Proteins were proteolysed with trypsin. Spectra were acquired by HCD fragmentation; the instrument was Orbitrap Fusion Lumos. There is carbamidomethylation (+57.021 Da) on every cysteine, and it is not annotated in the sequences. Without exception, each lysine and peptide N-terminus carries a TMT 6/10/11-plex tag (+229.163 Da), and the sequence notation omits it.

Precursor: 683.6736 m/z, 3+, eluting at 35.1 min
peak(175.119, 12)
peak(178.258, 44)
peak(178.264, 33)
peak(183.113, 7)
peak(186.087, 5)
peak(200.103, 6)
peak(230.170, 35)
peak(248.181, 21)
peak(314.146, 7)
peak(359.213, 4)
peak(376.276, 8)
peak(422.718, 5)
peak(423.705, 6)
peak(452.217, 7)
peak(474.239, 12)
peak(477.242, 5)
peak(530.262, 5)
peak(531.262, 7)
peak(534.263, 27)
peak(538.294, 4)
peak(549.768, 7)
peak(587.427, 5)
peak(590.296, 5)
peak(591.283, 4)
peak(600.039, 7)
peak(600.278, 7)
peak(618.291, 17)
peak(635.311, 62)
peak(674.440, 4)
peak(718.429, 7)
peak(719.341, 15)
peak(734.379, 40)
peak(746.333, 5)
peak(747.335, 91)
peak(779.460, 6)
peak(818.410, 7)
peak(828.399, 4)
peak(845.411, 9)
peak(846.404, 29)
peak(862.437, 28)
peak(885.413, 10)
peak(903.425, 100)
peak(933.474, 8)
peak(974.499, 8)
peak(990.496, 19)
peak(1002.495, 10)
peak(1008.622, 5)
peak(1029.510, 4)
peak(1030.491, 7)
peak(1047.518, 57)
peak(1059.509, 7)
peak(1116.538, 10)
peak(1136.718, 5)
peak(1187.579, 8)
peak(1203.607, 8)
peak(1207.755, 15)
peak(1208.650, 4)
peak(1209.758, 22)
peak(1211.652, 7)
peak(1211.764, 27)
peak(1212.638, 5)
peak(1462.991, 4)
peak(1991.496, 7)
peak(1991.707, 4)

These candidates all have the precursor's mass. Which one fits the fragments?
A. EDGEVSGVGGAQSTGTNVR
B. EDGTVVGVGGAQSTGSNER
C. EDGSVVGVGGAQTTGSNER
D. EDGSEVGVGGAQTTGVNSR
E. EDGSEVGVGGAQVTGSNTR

Choice E, EDGSEVGVGGAQVTGSNTR. The counts of b and y ions that match are 16 for A, 4 for B, 5 for C, 18 for D and 21 for E.

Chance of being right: 99%
Fragment annotation: 175.119 y(1), 477.242 y(4), 534.263 y(5), 635.311 y(6), 734.379 y(7), 862.437 y(8), 933.474 y(9), 990.496 y(10), 1047.518 y(11), 1203.607 y(13), 359.213 b(1), 474.239 b(2), 531.262 b(3), 618.291 b(4), 747.335 b(5), 846.404 b(6), 903.425 b(7), 1002.495 b(8), 1059.509 b(9), 1116.538 b(10), 1187.579 b(11), 845.411 y(8)-NH3, 422.718 y(8)-H2O 2+, 1029.510 y(11)-H2O, 1030.491 y(11)-NH3, 600.278 b(4)-H2O, 828.399 b(6)-H2O, 885.413 b(7)-H2O, 590.296 a(4), 719.341 a(5), 818.410 a(6), 974.499 a(8), 186.087 int GGA, 200.103 int AQ, 314.146 int GGAQ, 230.170 intact tag